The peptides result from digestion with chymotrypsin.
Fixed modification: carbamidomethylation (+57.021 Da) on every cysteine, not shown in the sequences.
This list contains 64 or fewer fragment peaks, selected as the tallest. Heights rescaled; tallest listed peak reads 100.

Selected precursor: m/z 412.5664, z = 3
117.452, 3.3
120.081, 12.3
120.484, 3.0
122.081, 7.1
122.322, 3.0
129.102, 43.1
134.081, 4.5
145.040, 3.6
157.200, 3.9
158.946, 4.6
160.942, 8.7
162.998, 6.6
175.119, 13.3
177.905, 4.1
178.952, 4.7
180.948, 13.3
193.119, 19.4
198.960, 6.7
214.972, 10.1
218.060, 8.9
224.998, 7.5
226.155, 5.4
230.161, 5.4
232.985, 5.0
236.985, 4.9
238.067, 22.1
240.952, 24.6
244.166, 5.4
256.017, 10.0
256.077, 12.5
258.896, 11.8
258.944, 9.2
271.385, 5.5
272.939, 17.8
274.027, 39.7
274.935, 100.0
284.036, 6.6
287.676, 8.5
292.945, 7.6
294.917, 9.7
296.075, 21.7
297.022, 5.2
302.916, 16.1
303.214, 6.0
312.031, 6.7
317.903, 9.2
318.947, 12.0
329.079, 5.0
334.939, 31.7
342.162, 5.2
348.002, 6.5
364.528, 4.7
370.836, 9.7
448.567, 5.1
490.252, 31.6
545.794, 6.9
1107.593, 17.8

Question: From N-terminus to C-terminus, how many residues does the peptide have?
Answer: Length: 9 residues.

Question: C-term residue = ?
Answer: Arginine (R).

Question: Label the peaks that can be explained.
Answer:
m/z 129.102: b(2)++
m/z 490.252: y(7)++
m/z 1107.593: y(8)
m/z 175.119: y(1)
m/z 120.081: Imm-F
m/z 287.676: y(4)++
m/z 545.794: y(8)-NH3++
m/z 303.214: y(2)
m/z 230.161: y(3)++

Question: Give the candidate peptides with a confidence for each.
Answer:
1. KKFEEDRKR, probability 99%

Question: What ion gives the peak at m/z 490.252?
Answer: The ion at m/z 490.252 is y(7)++, corresponding to the last 7 residues (FEEDRKR), charge 2+.

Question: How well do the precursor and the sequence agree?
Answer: The mass error is -0.7 ppm, as the calculated m/z is 412.5667.